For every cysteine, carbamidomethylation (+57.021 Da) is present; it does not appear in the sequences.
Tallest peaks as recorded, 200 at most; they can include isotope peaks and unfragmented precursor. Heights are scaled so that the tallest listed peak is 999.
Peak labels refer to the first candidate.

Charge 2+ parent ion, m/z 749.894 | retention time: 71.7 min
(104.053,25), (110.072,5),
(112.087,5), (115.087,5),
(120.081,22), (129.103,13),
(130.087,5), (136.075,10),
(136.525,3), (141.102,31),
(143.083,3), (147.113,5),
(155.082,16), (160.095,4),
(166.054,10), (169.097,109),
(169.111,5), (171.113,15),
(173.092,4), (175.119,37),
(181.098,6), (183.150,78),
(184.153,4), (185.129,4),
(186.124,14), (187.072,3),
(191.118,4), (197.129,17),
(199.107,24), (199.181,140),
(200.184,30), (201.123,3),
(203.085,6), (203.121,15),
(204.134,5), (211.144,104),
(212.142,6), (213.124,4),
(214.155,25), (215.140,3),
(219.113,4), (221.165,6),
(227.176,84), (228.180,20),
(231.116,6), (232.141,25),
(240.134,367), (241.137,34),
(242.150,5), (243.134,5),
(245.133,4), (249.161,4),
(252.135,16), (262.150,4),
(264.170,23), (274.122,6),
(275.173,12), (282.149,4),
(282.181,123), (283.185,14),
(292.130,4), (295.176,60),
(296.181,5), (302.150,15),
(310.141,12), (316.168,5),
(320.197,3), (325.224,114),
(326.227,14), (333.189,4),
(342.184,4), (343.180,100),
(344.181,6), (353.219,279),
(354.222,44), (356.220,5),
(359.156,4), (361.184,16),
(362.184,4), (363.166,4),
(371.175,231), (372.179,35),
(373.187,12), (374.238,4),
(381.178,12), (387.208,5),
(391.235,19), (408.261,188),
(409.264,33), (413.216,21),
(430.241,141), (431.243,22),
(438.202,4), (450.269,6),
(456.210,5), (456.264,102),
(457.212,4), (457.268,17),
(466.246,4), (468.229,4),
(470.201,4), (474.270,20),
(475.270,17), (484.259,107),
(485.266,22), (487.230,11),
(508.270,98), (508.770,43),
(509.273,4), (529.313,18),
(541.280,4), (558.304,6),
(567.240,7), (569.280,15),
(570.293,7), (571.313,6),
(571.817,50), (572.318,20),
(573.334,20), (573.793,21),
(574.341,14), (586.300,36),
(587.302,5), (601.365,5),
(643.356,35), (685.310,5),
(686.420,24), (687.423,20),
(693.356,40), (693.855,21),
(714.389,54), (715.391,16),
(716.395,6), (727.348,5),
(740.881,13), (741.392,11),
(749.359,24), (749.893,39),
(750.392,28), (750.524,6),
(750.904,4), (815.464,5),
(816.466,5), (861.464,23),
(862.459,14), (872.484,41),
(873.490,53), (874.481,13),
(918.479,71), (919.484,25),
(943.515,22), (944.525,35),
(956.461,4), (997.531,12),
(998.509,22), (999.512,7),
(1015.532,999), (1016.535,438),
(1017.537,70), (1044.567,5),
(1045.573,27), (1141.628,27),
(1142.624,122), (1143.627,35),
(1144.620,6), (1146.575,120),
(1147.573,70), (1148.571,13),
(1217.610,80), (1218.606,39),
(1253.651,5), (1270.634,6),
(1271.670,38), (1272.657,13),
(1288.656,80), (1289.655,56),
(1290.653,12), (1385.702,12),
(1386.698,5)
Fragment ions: 175.119 [y1+ +R] | 262.150 [y2+ +S] | 333.189 [y3+ +A] | 430.241 [y4+ +P] | 529.313 [y5+ +V] | 643.356 [y6+ +N] | 714.389 [y7+ +A] | 861.464 [y8+ +F] | 918.479 [y9+ +G] | 1015.532 [y10+ +P] | 508.270 [y10++] | 1146.575 [y11+ +M] | 573.793 [y11++] | 1217.610 [y12+ +A] | 1288.656 [y13+ +A] | 1385.702 [y14+ +P] | 693.356 [y14++] | 211.144 [b2+ +LP] | 282.181 [b3+ +A] | 353.219 [b4+ +A] | 484.259 [b5+ +M] | 413.216 [y4-NH3+] | 997.531 [y10-H2O+] | 998.509 [y10-NH3+] | 1270.634 [y13-H2O+] | 264.170 [b3-H2O+] | 466.246 [b5-H2O+] | 183.150 [a2+] | 325.224 [a4+] | 456.264 [a5+] | 749.893 [precursor++] | 115.087 [int(AA-CO)] | 141.102 [int(PA-CO)] | 143.083 [int(AA)] | 155.082 [int(PG)] | 169.097 [int(PA)] | 191.118 [int(FA-CO)] | 197.129 [int(VP)] | 203.085 [int(AM)] | 219.113 [int(FA)] | 240.134 [int(PAA)] | 274.122 [int(AAM)] | 302.150 [int(PGF)] | 371.175 [int(PAAM)] | 373.187 [int(PGFA)] | 468.229 [int(PAAMP)] | 487.230 [int(PGFAN)] | 586.300 [int(PGFANV)] | 104.053 [immonium M] | 112.087 [immonium R-NH3] | 120.081 [immonium F] | 184.153 [a2+ isotope] | 241.137 [int(PAA) isotope] | 283.185 [b3+ isotope] | 326.227 [a4+ isotope] | 354.222 [b4+ isotope] | 372.179 [int(PAAM) isotope] | 431.243 [y4+ isotope] | 457.268 [a5+ isotope] | 485.266 [b5+ isotope] | 508.770 [y10++ isotope] | 509.273 [y10++ 2nd isotope] | 587.302 [int(PGFANV) isotope] | 693.855 [y14++ isotope] | 715.391 [y7+ isotope] | 716.395 [y7+ 2nd isotope] | 750.392 [precursor++ isotope] | 862.459 [y8+ isotope] | 919.484 [y9+ isotope] | 999.512 [y10-NH3+ isotope] | 1016.535 [y10+ isotope] | 1017.537 [y10+ 2nd isotope] | 1147.573 [y11+ isotope] | 1148.571 [y11+ 2nd isotope] | 1218.606 [y12+ isotope] | 1289.655 [y13+ isotope] | 1290.653 [y13+ 2nd isotope] | 1386.698 [y14+ isotope]
Candidate: LPAAMPGFANVPASR - 99%
Modified residues: none
Formula: C67H107N19O18S
Calculated monoisotopic mass: 1497.7762 Da
Cleavages seen: 14 of 14
Protein match: Hydrolase or acyltransferase (Pden_1652, A1B2K5)
Location: 153-167
Precursor neutral mass: 1497.773 Da
Order not shown by the fragments: none

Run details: The sample under study is from Paracoccus denitrificans PD1222. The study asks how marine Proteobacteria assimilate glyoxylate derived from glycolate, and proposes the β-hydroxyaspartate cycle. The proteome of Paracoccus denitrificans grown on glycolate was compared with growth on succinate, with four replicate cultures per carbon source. Conditions of this sample: strain: PD1222; material: cells; time: mid-exponential phase; extract: SDS lysate, tryptic peptides (SP3). Digest: trypsin. Measured on Q Exactive.